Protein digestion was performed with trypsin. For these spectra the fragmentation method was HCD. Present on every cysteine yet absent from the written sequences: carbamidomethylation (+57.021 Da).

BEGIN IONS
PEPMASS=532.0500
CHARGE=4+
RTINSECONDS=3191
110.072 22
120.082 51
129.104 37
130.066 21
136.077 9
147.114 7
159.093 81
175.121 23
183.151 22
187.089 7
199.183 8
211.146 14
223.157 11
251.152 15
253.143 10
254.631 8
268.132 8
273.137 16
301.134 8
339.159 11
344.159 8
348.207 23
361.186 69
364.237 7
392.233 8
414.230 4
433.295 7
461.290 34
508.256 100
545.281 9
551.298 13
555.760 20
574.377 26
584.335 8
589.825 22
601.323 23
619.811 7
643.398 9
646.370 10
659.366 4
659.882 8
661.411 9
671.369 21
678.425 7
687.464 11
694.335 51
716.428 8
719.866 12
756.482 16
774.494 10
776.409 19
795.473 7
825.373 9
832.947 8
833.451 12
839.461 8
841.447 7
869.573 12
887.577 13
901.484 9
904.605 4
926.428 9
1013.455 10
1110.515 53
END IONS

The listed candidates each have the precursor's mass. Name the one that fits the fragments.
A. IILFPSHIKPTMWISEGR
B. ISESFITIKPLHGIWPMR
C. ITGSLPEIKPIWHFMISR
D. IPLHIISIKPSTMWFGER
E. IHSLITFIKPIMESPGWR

Select D (IPLHIISIKPSTMWFGER). Tally of matched b and y ions: 4 for A, 2 for B, 3 for C, 24 for D and 3 for E.

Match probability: 99%
Ions assigned: 175.121: y1; 361.186: y3; 508.256: y4; 254.631: y4++; 694.335: y5; 825.373: y6; 926.428: y7; 1013.455: y8; 1110.515: y9; 555.760: y9++; 619.811: y10++; 719.866: y12++; 776.409: y13++; 832.947: y14++; 901.484: y15++; 601.323: y15+++; 671.369: y17+++; 211.146: b2; 461.290: b4; 574.377: b5; 687.464: b6; 774.494: b7; 887.577: b8; 716.428: b13++; 344.159: y3-NH3; 339.159: y5-NH3++; 756.482: b7-H2O; 869.573: b8-H2O; 183.151: a2; 433.295: a4; 223.157: internal-LH-CO; 251.152: internal-LH; 348.207: internal-PLH; 364.237: internal-LHI; 661.411: internal-PLHIIS; 110.072: immonium H; 120.082: immonium F; 159.093: immonium W; 833.451: y14++ M+1